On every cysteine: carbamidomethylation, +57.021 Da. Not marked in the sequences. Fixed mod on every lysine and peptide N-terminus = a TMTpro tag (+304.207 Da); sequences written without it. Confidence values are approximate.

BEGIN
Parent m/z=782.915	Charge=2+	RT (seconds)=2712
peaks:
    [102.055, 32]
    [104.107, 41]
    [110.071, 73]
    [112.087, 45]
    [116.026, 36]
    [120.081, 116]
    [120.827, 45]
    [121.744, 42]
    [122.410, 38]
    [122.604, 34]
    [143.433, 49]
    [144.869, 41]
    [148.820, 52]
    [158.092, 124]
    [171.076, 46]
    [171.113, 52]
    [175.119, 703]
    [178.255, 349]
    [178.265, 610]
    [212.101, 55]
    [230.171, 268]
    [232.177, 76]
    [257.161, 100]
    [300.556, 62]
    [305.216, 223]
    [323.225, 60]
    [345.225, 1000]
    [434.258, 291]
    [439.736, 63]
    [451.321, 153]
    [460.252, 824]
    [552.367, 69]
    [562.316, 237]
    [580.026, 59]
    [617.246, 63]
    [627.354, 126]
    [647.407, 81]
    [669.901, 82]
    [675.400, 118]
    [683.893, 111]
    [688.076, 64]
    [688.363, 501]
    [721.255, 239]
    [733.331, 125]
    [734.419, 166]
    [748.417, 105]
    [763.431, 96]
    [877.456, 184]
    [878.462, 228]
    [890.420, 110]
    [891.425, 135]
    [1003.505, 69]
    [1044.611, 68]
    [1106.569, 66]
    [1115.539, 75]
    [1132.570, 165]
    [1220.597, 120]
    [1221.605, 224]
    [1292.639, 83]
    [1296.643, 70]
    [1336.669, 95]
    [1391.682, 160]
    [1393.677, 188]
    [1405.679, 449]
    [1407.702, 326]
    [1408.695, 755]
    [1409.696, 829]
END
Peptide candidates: {"EQISDIDDAVR": "high"}
PTMs: only the fixed ones | Calculated monoisotopic mass: 1563.8065 Da | Intensity explained: 39% | Backbone bonds with an ion: 7 of 10 | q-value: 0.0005 | Protein match: Activated RNA polymerase II transcriptional coactivator p15 (Sub1, P11031) | Protein positions: 115-125 | Organism: Mus musculus | Observed mass: 1563.815 Da
Peak identities: y3 at 345.23, y4 at 460.25, y1 at 175.12, y6 at 688.36, b1 at 434.26, b2 at 562.32, intact tag at 305.22, b5 at 877.46, y1-NH3 at 158.09, b8 at 1220.60, b3 at 675.40, y8 at 890.42, y2-NH3 at 257.16, a3 at 647.41, y9 at 1003.51, imm(R-NH3) at 112.09, imm(E) at 102.06

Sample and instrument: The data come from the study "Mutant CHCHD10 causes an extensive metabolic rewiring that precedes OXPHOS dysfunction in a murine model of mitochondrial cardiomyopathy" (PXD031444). Sampled organism(s): Mus musculus. Recorded for this sample: material: heart. The protease used was trypsin. Precursors were fragmented using HCD; instrument: Orbitrap Fusion Lumos.